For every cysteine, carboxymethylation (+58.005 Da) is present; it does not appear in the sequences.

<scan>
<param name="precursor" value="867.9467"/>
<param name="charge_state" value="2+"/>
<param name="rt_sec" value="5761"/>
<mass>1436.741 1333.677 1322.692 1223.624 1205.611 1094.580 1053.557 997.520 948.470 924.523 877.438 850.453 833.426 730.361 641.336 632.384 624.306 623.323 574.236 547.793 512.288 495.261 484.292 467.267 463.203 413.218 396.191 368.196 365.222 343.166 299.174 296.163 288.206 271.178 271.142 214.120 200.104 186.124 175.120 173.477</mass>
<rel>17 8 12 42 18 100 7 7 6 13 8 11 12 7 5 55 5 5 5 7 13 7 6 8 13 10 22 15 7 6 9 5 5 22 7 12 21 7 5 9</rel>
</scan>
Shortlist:
* AAGVNVEPFW(+31.99)PGLFAK | highly likely, 90%
Precursor error: +0.7 ppm; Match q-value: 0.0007
What each peak is:
| m/z | ion |
|---|---|
| 186.124 | internal-VN-CO |
| 200.104 | b3 |
| 214.120 | internal-VN |
| 271.142 | internal-GVN |
| 271.178 | a4 |
| 299.174 | b4 |
| 343.166 | internal-NVE |
| 365.222 | y3 |
| 396.191 | b5-NH3 |
| 413.218 | b5 |
| 463.203 | internal-PFW(+31.99) |
| 484.292 | a6 |
| 495.261 | b6-NH3 |
| 512.288 | b6 |
| 547.793 | y9(2+) |
| 623.323 | b7-H2O |
| 624.306 | b7-NH3 |
| 632.384 | y6 |
| 641.336 | b7 |
| 730.361 | internal-PFW(+31.99)PGL |
| 833.426 | y7-NH3 |
| 850.453 | y7 |
| 997.520 | y8 |
| 1094.580 | y9 |
| 1205.611 | y10-H2O |
| 1223.624 | y10 |
| 1322.692 | y11 |
| 1436.741 | y12 |

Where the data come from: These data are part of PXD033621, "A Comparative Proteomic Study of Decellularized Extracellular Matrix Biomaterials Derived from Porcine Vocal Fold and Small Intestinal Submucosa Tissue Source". Sample: Sus scrofa. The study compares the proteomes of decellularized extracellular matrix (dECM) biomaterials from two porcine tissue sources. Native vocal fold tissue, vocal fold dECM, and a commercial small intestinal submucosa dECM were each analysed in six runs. The protein sample was treated with trypsin for digestion. Instrument used: Orbitrap Fusion.